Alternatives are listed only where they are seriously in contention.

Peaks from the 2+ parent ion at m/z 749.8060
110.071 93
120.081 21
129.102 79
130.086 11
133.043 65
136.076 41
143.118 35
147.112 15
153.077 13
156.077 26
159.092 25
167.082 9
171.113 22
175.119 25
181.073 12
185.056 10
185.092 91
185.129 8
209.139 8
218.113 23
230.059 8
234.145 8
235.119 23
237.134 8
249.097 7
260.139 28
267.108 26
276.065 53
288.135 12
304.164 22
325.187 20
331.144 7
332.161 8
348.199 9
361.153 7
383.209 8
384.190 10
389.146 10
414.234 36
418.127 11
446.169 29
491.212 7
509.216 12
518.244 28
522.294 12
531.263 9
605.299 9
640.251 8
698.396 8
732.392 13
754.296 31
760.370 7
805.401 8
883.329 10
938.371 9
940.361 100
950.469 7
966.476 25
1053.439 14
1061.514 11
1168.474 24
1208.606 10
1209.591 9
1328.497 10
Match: AVC[Carbamidomethyl]DIGENMSC[Carbamidomethyl]SR 99%
Modifications: carbamidomethylation on C3 and carbamidomethylation on C11
Calculated mass: 1497.6010 Da
Precursor error: -2.4 ppm
Share of listed intensity explained: 30%
Cleavages seen: 9 of 12
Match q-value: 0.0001
Source protein: vitamin-K-epoxide reductase (warfarin-sensitive) (NEMVEDRAFT_v1g97343, A7RY76)
Measured neutral mass: 1497.597 Da
Explained peaks:
* 175.12 = y1 +R
* 509.22 = y4 +SC[Carbamidomethyl]S
* 640.25 = y5 +M
* 754.30 = y6 +N
* 883.33 = y7 +E
* 940.36 = y8 +G
* 1053.44 = y9 +I
* 1168.47 = y10 +D
* 1328.50 = y11 +C[Carbamidomethyl]
* 171.11 = b2 +AV
* 331.14 = b3 +C[Carbamidomethyl]
* 446.17 = b4 +D
* 143.12 = a2
* 389.15 = int(C[Carbamidomethyl]DI)
* 133.04 = imm C(cam)

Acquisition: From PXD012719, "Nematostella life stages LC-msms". Organism of origin: Nematostella vectensis. The peptides come from proteins digested with trypsin. The measurements used Q Exactive as the mass spectrometer and HCD for fragmentation.